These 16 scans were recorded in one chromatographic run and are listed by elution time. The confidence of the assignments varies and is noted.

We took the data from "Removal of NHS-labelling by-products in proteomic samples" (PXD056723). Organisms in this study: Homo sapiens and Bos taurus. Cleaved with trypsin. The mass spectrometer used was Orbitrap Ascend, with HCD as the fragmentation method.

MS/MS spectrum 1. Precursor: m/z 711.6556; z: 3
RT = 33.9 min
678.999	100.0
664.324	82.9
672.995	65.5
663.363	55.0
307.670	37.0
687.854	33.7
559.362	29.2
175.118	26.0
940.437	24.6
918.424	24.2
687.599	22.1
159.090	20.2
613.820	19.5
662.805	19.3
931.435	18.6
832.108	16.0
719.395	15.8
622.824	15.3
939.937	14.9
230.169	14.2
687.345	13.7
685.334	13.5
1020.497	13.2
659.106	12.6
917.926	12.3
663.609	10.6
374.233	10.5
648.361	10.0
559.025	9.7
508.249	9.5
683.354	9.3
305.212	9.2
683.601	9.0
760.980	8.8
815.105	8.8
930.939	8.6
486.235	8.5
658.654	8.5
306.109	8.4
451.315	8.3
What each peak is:
175.118 → y1
307.670 → y5^2+
648.361 → b3
719.395 → b4
1020.497 → b6
683.354 → y6-H3PO4
159.090 → Imm-W
305.212 → intact tag
Possible peptides:
1. [TMTpro]-QNTAWDTETS[Phospho]PRGER as its M+1 isotope - tentative, 60%

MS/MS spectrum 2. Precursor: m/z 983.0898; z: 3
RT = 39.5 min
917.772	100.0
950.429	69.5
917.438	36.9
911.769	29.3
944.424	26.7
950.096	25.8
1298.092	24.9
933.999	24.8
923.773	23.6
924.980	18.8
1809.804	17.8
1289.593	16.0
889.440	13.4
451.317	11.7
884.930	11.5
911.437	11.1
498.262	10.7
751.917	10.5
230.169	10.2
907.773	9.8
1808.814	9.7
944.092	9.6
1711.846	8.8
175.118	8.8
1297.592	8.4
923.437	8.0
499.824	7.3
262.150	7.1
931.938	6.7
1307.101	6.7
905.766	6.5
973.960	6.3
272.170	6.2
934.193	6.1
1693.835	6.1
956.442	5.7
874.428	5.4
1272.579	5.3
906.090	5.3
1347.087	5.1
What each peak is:
175.118 → y1
889.440 → y8
950.096 → parent-H3PO4^3+
950.429 → parent-H3PO4^3+ iso1
Possible peptides:
1. [TMTpro]-T[Phospho]NATNNMNLSRSSS[Phospho]DNNTNTLGR as its M+1 isotope - speculative, 5%
2. [TMTpro]-TNAT[Phospho]NNMNLSRSSS[Phospho]DNNTNTLGR as its M+1 isotope - speculative, 5%
3. [TMTpro]-TNAT[Phospho]NNMNLSRSS[Phospho]SDNNTNTLGR as its M+1 isotope - speculative, 5%
4. [TMTpro]-TNAT[Phospho]NNMNLSRS[Phospho]SSDNNTNTLGR as its M+1 isotope - speculative, 5%

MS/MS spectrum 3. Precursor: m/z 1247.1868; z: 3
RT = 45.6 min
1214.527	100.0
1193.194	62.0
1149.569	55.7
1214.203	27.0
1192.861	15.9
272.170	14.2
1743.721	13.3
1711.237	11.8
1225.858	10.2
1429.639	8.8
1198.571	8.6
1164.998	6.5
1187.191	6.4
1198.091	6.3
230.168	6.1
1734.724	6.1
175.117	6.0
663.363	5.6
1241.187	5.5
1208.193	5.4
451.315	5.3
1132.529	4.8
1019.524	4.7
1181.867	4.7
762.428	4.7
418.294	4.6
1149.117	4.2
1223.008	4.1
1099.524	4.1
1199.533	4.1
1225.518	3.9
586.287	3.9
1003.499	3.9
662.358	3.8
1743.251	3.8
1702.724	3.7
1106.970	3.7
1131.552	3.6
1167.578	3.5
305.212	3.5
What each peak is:
175.117 → y1
272.170 → y2
586.287 → y5
1099.524 → y10
1429.639 → y14
1164.998 → y22-H3PO4^2+
1214.203 → parent-H3PO4^3+
1225.518 → parent-CH4SO^3+
1241.187 → parent-NH3^3+
305.212 → intact tag
1214.527 → parent-H3PO4^3+ iso1
1225.858 → parent-CH4SO^3+ iso1
Possible peptides:
1. [TMTpro]-ESESALM[Oxidation]EDRDESEVS[Phospho]DEGGSPISSEGQEPR as its M+1 isotope - speculative, 25%
2. [TMTpro]-ESESALM[Oxidation]EDRDES[Phospho]EVSDEGGSPISSEGQEPR as its M+1 isotope - speculative, 20%
3. [TMTpro]-ESESALM[Oxidation]EDRDESEVSDEGGS[Phospho]PISSEGQEPR as its M+1 isotope - speculative, 10%

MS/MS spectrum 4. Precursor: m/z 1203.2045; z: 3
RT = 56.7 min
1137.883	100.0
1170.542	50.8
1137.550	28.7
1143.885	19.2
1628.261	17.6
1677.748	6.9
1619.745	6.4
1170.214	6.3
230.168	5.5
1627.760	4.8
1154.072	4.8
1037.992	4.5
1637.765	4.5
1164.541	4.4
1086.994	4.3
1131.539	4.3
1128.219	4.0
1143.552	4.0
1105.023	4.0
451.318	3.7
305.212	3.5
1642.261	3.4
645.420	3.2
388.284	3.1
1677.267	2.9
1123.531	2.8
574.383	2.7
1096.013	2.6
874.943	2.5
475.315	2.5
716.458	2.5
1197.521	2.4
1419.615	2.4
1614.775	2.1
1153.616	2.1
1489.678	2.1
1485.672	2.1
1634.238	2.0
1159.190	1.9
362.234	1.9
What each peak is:
451.318 → y1
1086.994 → y15^2+
362.234 → b1
475.315 → b2
574.383 → b3
645.420 → b4
716.458 → b5
1037.992 → y15-H3PO4^2+
1170.214 → parent-H3PO4^3+
305.212 → intact tag
1170.542 → parent-H3PO4^3+ iso1
Possible peptides:
1. [TMTpro]-GLVAAYS[Phospho]GESDS[Phospho]EEEQERGGPEREEK[TMTpro] as its M+1 isotope - tentative, 45%
2. [TMTpro]-GLVAAY[Phospho]SGESDS[Phospho]EEEQERGGPEREEK[TMTpro] as its M+1 isotope - speculative, 30%
3. [TMTpro]-GLVAAYSGES[Phospho]DS[Phospho]EEEQERGGPEREEK[TMTpro] as its M+1 isotope - speculative, 10%

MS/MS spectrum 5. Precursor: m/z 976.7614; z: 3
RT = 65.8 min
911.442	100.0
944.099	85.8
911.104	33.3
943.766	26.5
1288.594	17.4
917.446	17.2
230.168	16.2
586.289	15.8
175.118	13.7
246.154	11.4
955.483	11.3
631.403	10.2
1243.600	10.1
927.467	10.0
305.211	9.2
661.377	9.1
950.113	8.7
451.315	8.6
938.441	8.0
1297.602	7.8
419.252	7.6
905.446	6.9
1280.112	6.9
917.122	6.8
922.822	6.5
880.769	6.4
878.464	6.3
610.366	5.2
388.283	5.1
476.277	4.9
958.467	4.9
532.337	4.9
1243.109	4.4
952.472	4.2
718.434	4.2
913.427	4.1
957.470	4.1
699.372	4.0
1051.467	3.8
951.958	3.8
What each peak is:
175.118 → y1
246.154 → y2
586.289 → y6
699.372 → y7
419.252 → b1
532.337 → b2
631.403 → b3
718.434 → b4
943.766 → parent-H3PO4^3+
305.211 → intact tag
944.099 → parent-H3PO4^3+ iso1
Possible peptides:
1. [TMTpro]-NLVSPAY[Phospho]C[Carbamidomethyl]TQES[Phospho]REEIPGGEAR as its M+1 isotope - speculative, 30%
2. [TMTpro]-NLVSPAYC[Carbamidomethyl]T[Phospho]QES[Phospho]REEIPGGEAR as its M+1 isotope - speculative, 15%
3. [TMTpro]-NLVS[Phospho]PAYC[Carbamidomethyl]TQES[Phospho]REEIPGGEAR as its M+1 isotope - speculative, 15%
4. [TMTpro]-NLVSPAY[Phospho]C[Carbamidomethyl]T[Phospho]QESREEIPGGEAR as its M+1 isotope - speculative, 15%

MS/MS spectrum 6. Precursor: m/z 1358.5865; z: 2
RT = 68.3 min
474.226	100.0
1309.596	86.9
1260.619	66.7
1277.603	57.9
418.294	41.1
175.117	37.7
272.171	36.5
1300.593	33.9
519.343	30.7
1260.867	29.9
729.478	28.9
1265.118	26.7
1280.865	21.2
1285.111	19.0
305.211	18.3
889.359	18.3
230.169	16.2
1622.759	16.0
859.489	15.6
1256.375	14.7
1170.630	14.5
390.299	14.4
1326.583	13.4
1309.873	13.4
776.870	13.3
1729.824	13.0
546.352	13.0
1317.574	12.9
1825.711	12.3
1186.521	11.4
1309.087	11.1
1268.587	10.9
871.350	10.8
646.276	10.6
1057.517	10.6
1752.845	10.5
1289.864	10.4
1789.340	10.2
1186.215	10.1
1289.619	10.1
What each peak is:
175.117 → y1
474.226 → y4
646.276 → y6
889.359 → y8
418.294 → b1
519.343 → b2
729.478 → b4
871.350 → y8-H2O
390.299 → a1
1309.087 → parent-H3PO4^2+
305.211 → intact tag
1309.596 → parent-H3PO4^2+ iso1
Possible peptides:
1. [TMTpro]-LTPLPEDNS[Phospho]M[Oxidation]NVDQDGDPSDR as its M+1 isotope - fair, 80%
2. [TMTpro]-LTPLPEDN[Deamidated]S[Phospho]M[Oxidation]NVDQDGDPSDR - speculative, 5%

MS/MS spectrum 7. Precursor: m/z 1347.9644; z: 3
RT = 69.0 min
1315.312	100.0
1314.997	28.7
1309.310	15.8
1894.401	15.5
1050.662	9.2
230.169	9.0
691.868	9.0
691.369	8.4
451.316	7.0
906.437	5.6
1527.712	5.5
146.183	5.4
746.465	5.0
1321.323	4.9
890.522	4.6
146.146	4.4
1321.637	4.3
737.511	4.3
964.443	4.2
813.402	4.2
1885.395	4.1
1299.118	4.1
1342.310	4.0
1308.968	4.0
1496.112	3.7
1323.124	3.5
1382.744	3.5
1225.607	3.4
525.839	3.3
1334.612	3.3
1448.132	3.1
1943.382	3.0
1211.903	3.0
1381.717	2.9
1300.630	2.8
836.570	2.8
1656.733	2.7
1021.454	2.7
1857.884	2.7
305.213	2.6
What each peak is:
451.316 → y1
746.465 → y4
890.522 → y6
1381.717 → y10
691.369 → y10^2+
813.402 → y12^2+
906.437 → y14^2+
1021.454 → y16^2+
1496.112 → y23^2+
737.511 → b1
836.570 → b2
1050.662 → b4
525.839 → b4^2+
305.213 → intact tag
691.868 → y10^2+ iso1
Possible peptides:
1. [TMTpro]-K[TMTpro]VVDYS[Phospho]QFQESDDADEDYGRDSGPPTK[TMTpro] as its M+1 isotope - speculative, 35%
2. [TMTpro]-K[TMTpro]VVDYSQFQES[Phospho]DDADEDYGRDSGPPTK[TMTpro] as its M+1 isotope - speculative, 30%
3. [TMTpro]-K[TMTpro]VVDY[Phospho]SQFQESDDADEDYGRDSGPPTK[TMTpro] as its M+1 isotope - speculative, 25%

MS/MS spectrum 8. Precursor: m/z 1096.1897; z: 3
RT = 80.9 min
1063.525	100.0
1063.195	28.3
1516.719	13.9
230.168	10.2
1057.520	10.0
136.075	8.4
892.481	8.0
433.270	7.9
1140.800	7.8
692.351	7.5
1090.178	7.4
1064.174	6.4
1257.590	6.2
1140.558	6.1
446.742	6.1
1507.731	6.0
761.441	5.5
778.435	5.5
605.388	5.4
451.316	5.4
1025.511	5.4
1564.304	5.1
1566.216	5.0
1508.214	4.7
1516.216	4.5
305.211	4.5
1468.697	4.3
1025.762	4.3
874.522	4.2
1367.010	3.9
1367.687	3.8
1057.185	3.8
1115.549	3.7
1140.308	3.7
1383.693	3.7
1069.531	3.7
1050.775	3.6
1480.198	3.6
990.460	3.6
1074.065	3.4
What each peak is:
1383.693 → y10
692.351 → y10^2+
761.441 → b5
874.522 → b6
1063.195 → parent-H3PO4^3+
1090.178 → parent-NH3^3+
1063.525 → parent-H3PO4^3+ iso1
Possible peptides:
1. [TMTpro]-ASQGLLSS[Phospho]IENSESDSSEAK[TMTpro]EEGSR as its M+1 isotope - speculative, 15%
2. [TMTpro]-ASQGLLS[Phospho]SIENSESDSSEAK[TMTpro]EEGSR as its M+1 isotope - speculative, 15%
3. [TMTpro]-ASQGLLSSIENSES[Phospho]DSSEAK[TMTpro]EEGSR as its M+1 isotope - speculative, 10%
4. [TMTpro]-ASQGLLSSIENS[Phospho]ESDSSEAK[TMTpro]EEGSR as its M+1 isotope - speculative, 10%

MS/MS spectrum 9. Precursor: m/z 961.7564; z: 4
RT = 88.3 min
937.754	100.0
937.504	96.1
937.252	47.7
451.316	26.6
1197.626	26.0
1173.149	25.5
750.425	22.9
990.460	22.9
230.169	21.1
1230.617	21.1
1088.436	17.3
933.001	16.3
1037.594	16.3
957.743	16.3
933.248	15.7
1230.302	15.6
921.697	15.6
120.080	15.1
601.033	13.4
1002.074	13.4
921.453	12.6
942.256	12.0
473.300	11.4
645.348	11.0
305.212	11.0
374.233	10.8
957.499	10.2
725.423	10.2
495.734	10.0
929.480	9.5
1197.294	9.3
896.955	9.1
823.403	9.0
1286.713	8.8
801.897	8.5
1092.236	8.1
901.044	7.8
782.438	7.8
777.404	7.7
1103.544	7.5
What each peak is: no assignments
Possible peptides: unknown

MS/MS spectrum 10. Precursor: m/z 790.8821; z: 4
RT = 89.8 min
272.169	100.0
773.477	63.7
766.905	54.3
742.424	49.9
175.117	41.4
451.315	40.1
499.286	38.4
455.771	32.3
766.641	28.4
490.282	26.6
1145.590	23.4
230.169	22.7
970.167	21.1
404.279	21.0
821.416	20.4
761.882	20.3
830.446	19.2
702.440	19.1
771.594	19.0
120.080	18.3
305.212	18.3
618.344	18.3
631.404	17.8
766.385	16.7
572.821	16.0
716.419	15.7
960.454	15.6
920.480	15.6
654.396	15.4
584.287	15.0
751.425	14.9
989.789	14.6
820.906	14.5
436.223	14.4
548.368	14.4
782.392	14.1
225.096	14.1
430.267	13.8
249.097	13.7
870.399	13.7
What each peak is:
175.117 → y1
272.169 → y2
404.279 → b1
631.404 → b3
702.440 → b4
773.477 → b5
455.771 → b6^2+
499.286 → b7^2+
572.821 → b8^2+
870.399 → y7-H3PO4
584.287 → y10-H3PO4^2+
820.906 → y15-H3PO4^2+
490.282 → b7-H2O^2+
782.392 → b12-NH3^2+
766.385 → parent-H3PO4^4+
225.096 → int(HS)
120.080 → Imm-F
305.212 → intact tag
766.641 → parent-H3PO4^4+ iso1
Possible peptides:
1. [TMTpro]-VINAAHSFYN[Deamidated]GTTTLPISDEDRT[Phospho]PR - fair, 70%
2. [TMTpro]-VINAAHSFYNGTTTLPISDEDRT[Phospho]PR as its M+1 isotope - speculative, 15%

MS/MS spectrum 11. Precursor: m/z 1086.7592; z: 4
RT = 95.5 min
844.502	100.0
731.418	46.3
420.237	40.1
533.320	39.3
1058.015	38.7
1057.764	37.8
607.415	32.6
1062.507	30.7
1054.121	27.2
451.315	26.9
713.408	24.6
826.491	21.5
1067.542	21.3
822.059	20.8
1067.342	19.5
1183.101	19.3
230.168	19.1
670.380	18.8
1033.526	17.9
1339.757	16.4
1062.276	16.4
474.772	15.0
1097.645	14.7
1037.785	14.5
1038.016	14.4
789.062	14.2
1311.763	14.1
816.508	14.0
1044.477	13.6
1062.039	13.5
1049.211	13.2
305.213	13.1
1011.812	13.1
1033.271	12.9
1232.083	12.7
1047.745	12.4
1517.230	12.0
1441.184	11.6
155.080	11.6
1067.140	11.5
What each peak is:
607.415 → y2
474.772 → y5^2+
1232.083 → y18^2+
420.237 → b1
533.320 → b2
731.418 → b4
844.502 → b5
1097.645 → b8
1183.101 → y18-H3PO4^2+
713.408 → b4-H2O
826.491 → b5-H2O
816.508 → a5
155.080 → int(PG)
305.213 → intact tag
Possible peptides:
1. [TMTpro]-DLPTIPGVTS[Phospho]PSSDEPPMEASQSHLRNS[Phospho]PEDK[TMTpro]R as its M+1 isotope - speculative, 30%
2. [TMTpro]-DLPTIPGVTS[Phospho]PSSDEPPMEASQS[Phospho]HLRNSPEDK[TMTpro]R as its M+1 isotope - speculative, 10%
3. [TMTpro]-DLPTIPGVTS[Phospho]PSSDEPPMEAS[Phospho]QSHLRNSPEDK[TMTpro]R as its M+1 isotope - speculative, 10%
4. [TMTpro]-DLPTIPGVTSPSS[Phospho]DEPPMEASQSHLRNS[Phospho]PEDK[TMTpro]R as its M+1 isotope - speculative, 10%

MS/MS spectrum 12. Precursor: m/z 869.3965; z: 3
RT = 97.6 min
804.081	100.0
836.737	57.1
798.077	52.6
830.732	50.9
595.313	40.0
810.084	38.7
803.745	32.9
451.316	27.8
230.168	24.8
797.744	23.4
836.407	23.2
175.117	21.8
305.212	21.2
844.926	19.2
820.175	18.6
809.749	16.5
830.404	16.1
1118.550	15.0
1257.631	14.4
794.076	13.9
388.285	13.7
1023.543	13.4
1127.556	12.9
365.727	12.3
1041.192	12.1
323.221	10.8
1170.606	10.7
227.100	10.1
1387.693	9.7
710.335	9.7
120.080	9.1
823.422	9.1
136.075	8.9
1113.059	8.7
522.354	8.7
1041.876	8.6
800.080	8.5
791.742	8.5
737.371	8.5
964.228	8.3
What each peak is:
175.117 → y1
595.313 → y5
710.335 → y6
823.422 → y7
1023.543 → y9
1170.606 → y10
1257.631 → y11
365.727 → b4-H3PO4^2+
836.407 → parent-H3PO4^3+
120.080 → Imm-F
136.075 → Imm-Y
305.212 → intact tag
836.737 → parent-H3PO4^3+ iso1
Possible peptides:
1. [TMTpro]-RS[Phospho]SISS[Phospho]HESFSILDSGIYR as its M+1 isotope - speculative, 25%
2. [TMTpro]-RS[Phospho]SIS[Phospho]SHESFSILDSGIYR as its M+1 isotope - speculative, 20%
3. [TMTpro]-RSS[Phospho]ISS[Phospho]HESFSILDSGIYR as its M+1 isotope - speculative, 20%
4. [TMTpro]-RSS[Phospho]IS[Phospho]SHESFSILDSGIYR as its M+1 isotope - speculative, 15%

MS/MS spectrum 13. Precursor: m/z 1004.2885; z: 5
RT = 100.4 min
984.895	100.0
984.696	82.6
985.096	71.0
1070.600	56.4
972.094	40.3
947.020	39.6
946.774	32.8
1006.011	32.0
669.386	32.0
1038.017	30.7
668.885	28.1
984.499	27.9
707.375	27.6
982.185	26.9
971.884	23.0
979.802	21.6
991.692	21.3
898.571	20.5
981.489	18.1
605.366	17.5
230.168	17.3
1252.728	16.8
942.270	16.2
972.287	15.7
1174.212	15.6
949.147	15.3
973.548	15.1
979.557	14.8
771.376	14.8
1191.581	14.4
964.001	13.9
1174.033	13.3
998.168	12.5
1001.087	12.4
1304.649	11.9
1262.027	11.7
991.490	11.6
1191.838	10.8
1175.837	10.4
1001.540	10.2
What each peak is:
771.376 → y7
1038.017 → y18^2+
981.489 → b21^3+
984.499 → parent-H3PO4^5+
984.696 → parent-H3PO4^5+ iso1
984.895 → parent-H3PO4^5+ iso2
985.096 → parent-H3PO4^5+ iso3
Possible peptides:
1. [TMTpro]-TGS[Phospho]SLLK[TMTpro]EEEEDGQEGSIHNLPLVTSQRPFYDGPM[Oxidation]PTPR as its M+1 isotope - speculative, 15%
2. [TMTpro]-TGSS[Phospho]LLK[TMTpro]EEEEDGQEGSIHNLPLVTSQRPFYDGPM[Oxidation]PTPR as its M+1 isotope - speculative, 10%
3. [TMTpro]-TGSSLLK[TMTpro]EEEEDGQEGSIHNLPLVTSQRPFY[Phospho]DGPM[Oxidation]PTPR as its M+1 isotope - speculative, 10%
4. [TMTpro]-T[Phospho]GSSLLK[TMTpro]EEEEDGQEGSIHNLPLVTSQRPFYDGPM[Oxidation]PTPR as its M+1 isotope - speculative, 5%

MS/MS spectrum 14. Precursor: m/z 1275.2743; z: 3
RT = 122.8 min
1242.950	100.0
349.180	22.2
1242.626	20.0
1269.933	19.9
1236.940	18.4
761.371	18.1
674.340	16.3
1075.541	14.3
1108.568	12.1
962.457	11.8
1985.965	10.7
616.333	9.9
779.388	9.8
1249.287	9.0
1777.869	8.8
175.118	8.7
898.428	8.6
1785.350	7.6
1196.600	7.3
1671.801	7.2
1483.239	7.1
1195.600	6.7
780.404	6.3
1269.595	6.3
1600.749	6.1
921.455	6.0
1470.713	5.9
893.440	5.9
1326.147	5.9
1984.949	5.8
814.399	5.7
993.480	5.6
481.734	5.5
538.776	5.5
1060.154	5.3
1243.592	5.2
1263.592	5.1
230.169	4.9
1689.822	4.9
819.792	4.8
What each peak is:
175.118 → y1
349.180 → y3
674.340 → y6
761.371 → y7
898.428 → y8
1108.568 → y10
1195.600 → y11
1470.713 → y13
1984.949 → y19
616.333 → b3
779.388 → b4
893.440 → b6
962.457 → b7-H3PO4
481.734 → b7-H3PO4^2+
1075.541 → b8-H3PO4
814.399 → b13-H3PO4^2+
1671.801 → b29-NH3^2+
1196.600 → y11 iso1
1985.965 → y19 iso1
Possible peptides:
1. [TMTpro]-SSHYGGS[Phospho]LPNVNQIGSGLAEFQSPLHSPLDSSR as its M+1 isotope - tentative, 55%
2. [TMTpro]-SSHYGGS[Phospho]LPNVNQIGSGLAEFQ[Deamidated]SPLHSPLDSSR - speculative, 25%

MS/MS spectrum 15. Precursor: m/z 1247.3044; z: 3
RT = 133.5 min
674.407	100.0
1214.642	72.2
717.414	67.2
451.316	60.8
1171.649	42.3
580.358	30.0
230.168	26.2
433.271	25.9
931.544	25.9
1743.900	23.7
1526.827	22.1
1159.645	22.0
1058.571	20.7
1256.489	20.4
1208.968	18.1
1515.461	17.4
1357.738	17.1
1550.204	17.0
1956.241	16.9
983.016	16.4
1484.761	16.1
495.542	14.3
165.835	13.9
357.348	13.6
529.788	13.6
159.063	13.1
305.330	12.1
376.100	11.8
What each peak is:
451.316 → y1
580.358 → y2
717.414 → y3
931.544 → y5
1159.645 → y7
983.016 → y15^2+
433.271 → b1
674.407 → b3
1058.571 → b7
1171.649 → b8
1357.738 → b9
1526.827 → y11-H3PO4
Possible peptides:
1. [TMTpro]-QLQPASELWSSDGAAGLVGS[Phospho]LQEVTIHEK[TMTpro] as its M+1 isotope - fair, 75%
2. [TMTpro]-QLQPASELWSS[Phospho]DGAAGLVGSLQEVTIHEK[TMTpro] as its M+1 isotope - speculative, 10%

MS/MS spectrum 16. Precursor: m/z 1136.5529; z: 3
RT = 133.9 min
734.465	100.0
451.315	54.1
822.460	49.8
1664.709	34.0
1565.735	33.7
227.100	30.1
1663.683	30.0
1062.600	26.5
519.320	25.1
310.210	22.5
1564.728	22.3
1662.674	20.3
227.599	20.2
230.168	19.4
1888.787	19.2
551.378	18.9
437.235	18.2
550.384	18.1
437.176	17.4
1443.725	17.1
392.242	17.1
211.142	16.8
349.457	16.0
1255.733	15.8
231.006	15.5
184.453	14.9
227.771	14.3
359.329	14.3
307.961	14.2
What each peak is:
451.315 → y1
550.384 → y2
734.465 → y4
1062.600 → y7
392.242 → b1
1888.787 → b13
822.460 → b5-H3PO4
1564.728 → b11-H3PO4
211.142 → int(LP)
227.100 → int(PE)
310.210 → int(PLV)
437.235 → int(PEPL)
1565.735 → b11-H3PO4 iso1
Possible peptides:
1. [TMTpro]-STFS[Phospho]LPEEEEEPEPLVFAEQPSVK[TMTpro] as its M+1 isotope - fair, 70%
2. [TMTpro]-ST[Phospho]FSLPEEEEEPEPLVFAEQPSVK[TMTpro] as its M+1 isotope - speculative, 15%